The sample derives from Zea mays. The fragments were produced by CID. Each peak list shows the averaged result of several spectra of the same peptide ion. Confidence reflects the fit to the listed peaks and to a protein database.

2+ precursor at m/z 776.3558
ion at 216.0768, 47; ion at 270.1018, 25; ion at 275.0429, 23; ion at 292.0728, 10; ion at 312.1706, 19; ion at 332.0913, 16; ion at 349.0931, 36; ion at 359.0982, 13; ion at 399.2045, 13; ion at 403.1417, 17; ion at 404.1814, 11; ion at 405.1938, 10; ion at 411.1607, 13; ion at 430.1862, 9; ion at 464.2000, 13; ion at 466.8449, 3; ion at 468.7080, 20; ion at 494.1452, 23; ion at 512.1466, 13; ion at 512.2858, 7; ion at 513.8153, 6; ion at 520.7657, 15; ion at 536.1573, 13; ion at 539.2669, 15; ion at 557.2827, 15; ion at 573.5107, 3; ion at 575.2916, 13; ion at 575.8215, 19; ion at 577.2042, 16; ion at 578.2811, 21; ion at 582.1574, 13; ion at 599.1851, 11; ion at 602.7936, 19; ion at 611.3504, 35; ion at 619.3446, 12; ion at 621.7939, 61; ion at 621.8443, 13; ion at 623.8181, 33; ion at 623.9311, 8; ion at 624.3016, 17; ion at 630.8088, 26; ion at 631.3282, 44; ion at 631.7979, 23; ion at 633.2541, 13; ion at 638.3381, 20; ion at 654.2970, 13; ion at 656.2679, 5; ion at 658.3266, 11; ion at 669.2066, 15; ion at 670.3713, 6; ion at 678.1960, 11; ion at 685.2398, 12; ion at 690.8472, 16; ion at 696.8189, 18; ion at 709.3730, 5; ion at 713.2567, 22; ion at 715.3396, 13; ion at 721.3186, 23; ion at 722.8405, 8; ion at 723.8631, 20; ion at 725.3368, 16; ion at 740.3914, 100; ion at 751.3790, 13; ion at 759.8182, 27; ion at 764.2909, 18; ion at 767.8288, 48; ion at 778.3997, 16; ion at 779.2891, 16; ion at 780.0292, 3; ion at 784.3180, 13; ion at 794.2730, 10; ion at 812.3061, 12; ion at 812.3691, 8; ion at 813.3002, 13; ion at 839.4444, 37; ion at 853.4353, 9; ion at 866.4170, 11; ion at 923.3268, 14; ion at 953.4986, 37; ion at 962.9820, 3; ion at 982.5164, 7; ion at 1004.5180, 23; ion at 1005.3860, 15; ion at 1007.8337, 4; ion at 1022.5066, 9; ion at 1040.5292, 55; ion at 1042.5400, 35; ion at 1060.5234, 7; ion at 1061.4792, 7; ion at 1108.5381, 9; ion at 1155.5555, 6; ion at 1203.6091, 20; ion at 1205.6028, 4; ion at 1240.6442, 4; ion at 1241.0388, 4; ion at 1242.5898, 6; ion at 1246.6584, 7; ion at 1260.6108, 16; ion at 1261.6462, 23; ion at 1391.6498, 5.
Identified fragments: 312.17 -> y2 +HR, 399.20 -> y3 +S, 512.29 -> y4 +I, 611.35 -> y5 +V, 740.39 -> y6 +E, 953.50 -> y8 +NV, 1040.53 -> y9 +S, 520.77 -> y9^2, 1260.61 -> y11 +GY, 630.81 -> y11^2, 1391.65 -> y12 +M, 292.07 -> b2 +C(+57.02)M, 349.09 -> b3 +G, 599.19 -> b5 +YS, 1242.59 -> y11-18, 494.15 -> b4-18, 923.33 -> b8-18, 767.83 -> p-17^2, 430.19 -> int SNVE, 464.20 -> int YSNV
Candidate: C(+57.02)MGYSNVEVISHR (confidence 99%)
Mods: carbamidomethylation on C1
Chemical formula: C64H102N20O21S2
Calculated monoisotopic mass: 1550.6970 Da
Share of listed intensity explained: 29%